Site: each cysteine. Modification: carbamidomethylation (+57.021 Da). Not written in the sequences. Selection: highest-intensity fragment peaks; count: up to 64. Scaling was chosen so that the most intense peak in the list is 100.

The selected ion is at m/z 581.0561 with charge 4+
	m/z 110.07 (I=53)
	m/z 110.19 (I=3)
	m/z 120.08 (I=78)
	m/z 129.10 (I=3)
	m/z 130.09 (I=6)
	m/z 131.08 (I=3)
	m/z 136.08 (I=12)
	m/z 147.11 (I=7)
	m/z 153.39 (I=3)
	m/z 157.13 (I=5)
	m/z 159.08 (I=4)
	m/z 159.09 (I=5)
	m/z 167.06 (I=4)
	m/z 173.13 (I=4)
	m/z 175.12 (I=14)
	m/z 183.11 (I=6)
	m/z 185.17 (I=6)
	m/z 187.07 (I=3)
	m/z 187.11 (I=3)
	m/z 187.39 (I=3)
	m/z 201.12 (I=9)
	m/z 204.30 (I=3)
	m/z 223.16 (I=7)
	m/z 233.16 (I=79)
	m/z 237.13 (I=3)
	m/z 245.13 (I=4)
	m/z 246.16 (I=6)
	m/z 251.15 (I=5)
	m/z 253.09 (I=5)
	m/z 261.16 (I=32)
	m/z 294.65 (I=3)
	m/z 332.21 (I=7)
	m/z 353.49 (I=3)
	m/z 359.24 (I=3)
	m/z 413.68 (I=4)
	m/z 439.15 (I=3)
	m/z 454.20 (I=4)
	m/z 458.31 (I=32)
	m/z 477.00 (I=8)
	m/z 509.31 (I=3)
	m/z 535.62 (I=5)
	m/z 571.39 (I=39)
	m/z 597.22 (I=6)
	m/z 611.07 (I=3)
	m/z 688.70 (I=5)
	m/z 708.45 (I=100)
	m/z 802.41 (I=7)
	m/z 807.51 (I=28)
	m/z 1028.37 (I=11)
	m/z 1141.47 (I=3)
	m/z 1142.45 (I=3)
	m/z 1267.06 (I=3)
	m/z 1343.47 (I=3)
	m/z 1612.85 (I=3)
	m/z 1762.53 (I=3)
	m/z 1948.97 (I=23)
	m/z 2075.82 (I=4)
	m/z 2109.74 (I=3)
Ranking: {"IFISAGEHDMADNIVHIVLAR": 0.90}
Mods: none | Elemental formula: C103H165N29O30S | Monoisotopic mass: 2320.1998 Da | Precursor error: -1.9 ppm | Bond coverage: 9 of 20 | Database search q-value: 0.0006 | Observed mass: 2320.195 Da | Order not shown by the fragments: I1-F2, I3-E7, H8-I14
Fragment annotation:
110.07	immonium H
120.08	immonium F
131.08	internal-SA-CO
159.08	internal-SA
173.13	internal-IS-CO
175.12	y1
183.11	internal-IS-H2O
187.07	internal-GE
201.12	internal-IS
223.16	internal-HI-CO
233.16	a2
237.13	internal-VH
246.16	y2
251.15	internal-HI
253.09	internal-HD
261.16	b2
359.24	y3
439.15	internal-GEHD
458.31	y4
509.31	y9-NH3²⁺
571.39	y5
708.45	y6
802.41	y14²⁺
807.51	y7

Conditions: Proteins were subjected to digestion with trypsin. Recorded on Q Exactive. Peaks come from MaxQuant's processed lists, in which most multiply charged fragments are given as 1+.